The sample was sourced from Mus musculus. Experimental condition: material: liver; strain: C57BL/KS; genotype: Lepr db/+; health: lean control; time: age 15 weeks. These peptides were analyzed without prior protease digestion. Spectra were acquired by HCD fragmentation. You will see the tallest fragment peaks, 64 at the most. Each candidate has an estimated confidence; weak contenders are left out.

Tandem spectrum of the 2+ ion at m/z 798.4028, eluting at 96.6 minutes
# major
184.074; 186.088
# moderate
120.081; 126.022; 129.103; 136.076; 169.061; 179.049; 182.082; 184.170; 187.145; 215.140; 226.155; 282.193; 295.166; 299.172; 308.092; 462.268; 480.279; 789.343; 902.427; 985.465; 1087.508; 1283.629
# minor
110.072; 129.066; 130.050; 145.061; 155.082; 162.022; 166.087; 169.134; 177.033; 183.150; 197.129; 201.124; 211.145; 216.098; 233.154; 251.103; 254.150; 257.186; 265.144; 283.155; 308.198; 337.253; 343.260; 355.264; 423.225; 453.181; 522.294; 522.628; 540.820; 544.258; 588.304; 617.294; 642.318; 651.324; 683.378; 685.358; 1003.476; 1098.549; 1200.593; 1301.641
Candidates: {"GQLPKFEDGDLTLY": "strong"}
Modified residues: none
Monoisotopic mass: 1594.7879 Da
Error: +2.0 ppm
Bonds covered: 6 of 13
Ions assigned:
* 120.08 = F immonium
* 136.08 = Y immonium
* 169.06 = b2-NH3+
* 182.08 = y1+
* 186.09 = b2+
* 295.17 = y2+
* 299.17 = b3+
* 544.26 = b10++
* 617.29 = int. PKFED
* 642.32 = b12-H2O++
* 651.32 = b12++
* 1087.51 = b10+
* 1200.59 = b11+
* 1283.63 = b12-H2O+
* 1301.64 = b12+